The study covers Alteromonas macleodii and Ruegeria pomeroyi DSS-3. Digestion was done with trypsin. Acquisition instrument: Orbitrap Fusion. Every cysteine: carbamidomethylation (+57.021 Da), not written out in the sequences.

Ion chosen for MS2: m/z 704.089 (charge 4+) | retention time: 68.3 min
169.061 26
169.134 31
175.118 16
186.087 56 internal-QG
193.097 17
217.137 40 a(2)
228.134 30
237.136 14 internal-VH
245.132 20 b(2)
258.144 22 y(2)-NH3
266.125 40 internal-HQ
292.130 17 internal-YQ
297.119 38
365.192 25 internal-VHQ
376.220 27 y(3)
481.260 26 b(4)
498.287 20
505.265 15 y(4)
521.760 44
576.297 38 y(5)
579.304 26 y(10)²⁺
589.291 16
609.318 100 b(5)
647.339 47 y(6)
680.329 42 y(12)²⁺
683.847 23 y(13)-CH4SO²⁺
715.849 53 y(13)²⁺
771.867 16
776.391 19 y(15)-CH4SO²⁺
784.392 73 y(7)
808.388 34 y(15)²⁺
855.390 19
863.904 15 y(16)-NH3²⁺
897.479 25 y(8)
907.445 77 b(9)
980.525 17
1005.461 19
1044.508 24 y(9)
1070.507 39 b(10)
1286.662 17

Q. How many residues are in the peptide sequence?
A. 26 residues in total.

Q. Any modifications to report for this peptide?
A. Affirmative: oxidation on M18.

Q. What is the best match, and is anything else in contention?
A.
1. IMVHQPSGGYQGQASDIM(+15.99)IHAAETQK | very high

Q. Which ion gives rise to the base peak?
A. m/z 609.318 = b(5); the first 5 residues (IMVHQ), charge 1+.

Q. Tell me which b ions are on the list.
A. b2, b4, b5, b9 and b10.